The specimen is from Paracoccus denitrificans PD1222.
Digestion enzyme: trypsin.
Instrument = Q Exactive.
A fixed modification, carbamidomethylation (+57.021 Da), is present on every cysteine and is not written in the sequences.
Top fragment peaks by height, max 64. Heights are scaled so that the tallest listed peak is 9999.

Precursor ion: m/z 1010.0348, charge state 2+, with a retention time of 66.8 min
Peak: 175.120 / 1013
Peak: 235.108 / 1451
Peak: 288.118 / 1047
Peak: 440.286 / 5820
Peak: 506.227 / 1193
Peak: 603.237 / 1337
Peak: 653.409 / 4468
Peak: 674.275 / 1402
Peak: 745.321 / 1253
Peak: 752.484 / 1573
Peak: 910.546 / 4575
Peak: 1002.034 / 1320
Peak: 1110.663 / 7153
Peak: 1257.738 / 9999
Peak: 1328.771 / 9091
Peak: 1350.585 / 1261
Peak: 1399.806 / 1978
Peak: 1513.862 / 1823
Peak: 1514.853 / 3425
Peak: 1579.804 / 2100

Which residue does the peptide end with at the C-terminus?
That is lysine (K).

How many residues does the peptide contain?
It has 20 residues.

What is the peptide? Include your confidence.
FSEAANAAFVTSAVGRPPVK
Probability: 99%

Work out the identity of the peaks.
mz,ion
440.29,y4
653.41,y6
752.48,y7
910.55,y9
1110.66,y11
1257.74,y12
1328.77,y13
1399.81,y14
1513.86,y15
235.11,b2
506.23,b5
1579.80,b16
603.24,b6-NH3
674.28,b7-NH3
745.32,b8-NH3
288.12,int(SEA)

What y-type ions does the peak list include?
y4, y6, y7, y9, y11, y12, y13, y14 and y15.

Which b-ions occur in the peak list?
b2, b5 and b16.

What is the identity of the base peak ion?
Ion: y12. m/z: 1257.738. Corresponds to the last 12 residues (FVTSAVGRPPVK), charge 1+.